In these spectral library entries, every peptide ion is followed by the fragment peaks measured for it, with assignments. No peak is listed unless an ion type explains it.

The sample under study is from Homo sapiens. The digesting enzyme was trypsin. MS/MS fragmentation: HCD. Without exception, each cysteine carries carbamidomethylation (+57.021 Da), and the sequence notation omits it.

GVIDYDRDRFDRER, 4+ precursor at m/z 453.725
112.09 = 0.022 imm(R-NH3)
120.08 = 0.019 imm(F)
129.10 = 1.000 a2
136.08 = 0.016 imm(Y)
157.10 = 0.139 b2
157.11 = 0.020 y1-H2O
175.12 = 0.165 y1
201.12 = 0.010 int(ID-CO)
229.12 = 0.025 int(ID)
230.64 = 0.052 y3 2+
293.49 = 0.022 y6 3+
304.16 = 0.010 y2
383.87 = 0.081 y8 3+
414.70 = 0.087 y12 4+
414.95 = 0.054 y12 4+ M+1
439.47 = 0.062 y13 4+
439.72 = 0.028 y13 4+ M+1
460.26 = 0.017 y3
476.56 = 0.102 y10 3+
514.91 = 0.144 y11 3+
546.60 = 0.377 b13 3+
552.60 = 0.703 y12 3+
676.82 = 0.032 b11 2+
Conf.: secure

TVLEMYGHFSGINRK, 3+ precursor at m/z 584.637
102.06 = 0.037 imm(E)
104.05 = 0.036 imm(M)
110.07 = 0.232 imm(H)
120.08 = 0.184 imm(F)
129.10 = 0.142 y1-H2O
130.09 = 0.031 y1-NH3
136.08 = 0.144 imm(Y)
147.11 = 0.049 y1
167.09 = 0.025 int(GH-CO)
173.13 = 1.000 a2
183.11 = 0.027 b2-H2O
195.09 = 0.032 int(GH)
200.14 = 0.030 int(IN-CO)
201.12 = 0.316 b2
215.14 = 0.108 int(LE-CO)
228.13 = 0.025 int(IN)
243.13 = 0.191 int(LE)
285.13 = 0.023 int(HF)
374.17 = 0.028 int(LEM)
417.26 = 0.026 y3
479.76 = 0.061 y8 2+
508.27 = 0.067 y9 2+
587.36 = 0.057 y5
589.81 = 0.090 y10 2+
655.33 = 0.139 y11 2+
674.39 = 0.162 y6
710.84 = 0.055 y12-H2O 2+
719.85 = 0.108 y12 2+
767.38 = 0.025 y13-H2O 2+
767.89 = 0.033 y13-NH3 2+
776.39 = 0.240 y13 2+
821.46 = 0.193 y7
958.52 = 0.055 y8
1015.54 = 0.126 y9
1178.61 = 0.048 y10
1309.65 = 0.028 y11
Conf.: secure

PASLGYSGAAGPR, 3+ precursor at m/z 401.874
129.07 = 0.067 int(GA)
136.08 = 0.573 imm(Y)
141.10 = 0.062 a2
145.06 = 0.069 int(SG)
155.08 = 0.052 int(GP)
169.10 = 0.057 b2
175.12 = 0.155 y1
201.12 = 0.057 int(SL)
216.10 = 0.061 int(SGA)
238.12 = 0.110 b3-H2O
255.14 = 0.164 y2-NH3
256.13 = 0.078 b3
272.17 = 0.110 y2
312.16 = 0.124 y3-NH3
329.19 = 0.633 y3
351.20 = 0.026 b4-H2O
383.20 = 0.083 y4-NH3
398.24 = 0.048 a5
400.23 = 1.000 y4
408.22 = 0.117 b5-H2O
426.24 = 0.109 b5
471.27 = 0.242 y5
528.29 = 0.477 y6
571.28 = 0.030 b6-H2O
597.31 = 0.030 y7-H2O
615.32 = 0.160 y7
715.34 = 0.075 b8-H2O
Conf.: secure